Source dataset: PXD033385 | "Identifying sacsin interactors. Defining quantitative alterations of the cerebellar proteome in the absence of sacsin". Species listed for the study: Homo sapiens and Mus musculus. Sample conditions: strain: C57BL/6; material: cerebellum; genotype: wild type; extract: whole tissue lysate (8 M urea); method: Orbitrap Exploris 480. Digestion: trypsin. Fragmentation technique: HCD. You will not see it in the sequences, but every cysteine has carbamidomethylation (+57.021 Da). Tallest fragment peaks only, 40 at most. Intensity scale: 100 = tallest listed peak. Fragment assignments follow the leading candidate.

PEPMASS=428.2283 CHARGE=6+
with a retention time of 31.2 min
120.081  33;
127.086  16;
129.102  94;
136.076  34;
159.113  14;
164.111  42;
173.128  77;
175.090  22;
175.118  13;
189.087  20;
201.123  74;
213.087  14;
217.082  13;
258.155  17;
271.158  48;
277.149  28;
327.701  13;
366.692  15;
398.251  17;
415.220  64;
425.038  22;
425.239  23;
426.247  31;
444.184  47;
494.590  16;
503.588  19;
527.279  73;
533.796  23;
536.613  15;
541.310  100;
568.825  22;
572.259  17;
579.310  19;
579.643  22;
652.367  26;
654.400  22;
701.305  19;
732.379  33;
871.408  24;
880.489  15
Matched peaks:
ion	m/z
y(6)	732.379
y(6)²⁺	366.692
y(7)²⁺	415.220
y(7)³⁺	277.149
b(4)	444.184
b(13)³⁺	503.588
b(14)³⁺	536.613
b(15)³⁺	579.310
y(1)-H2O	129.102
imm. F	120.081
b(15)³⁺ iso1	579.643
Assignment: RGDDARPGPWRPFVKPGGWREK - low, 60%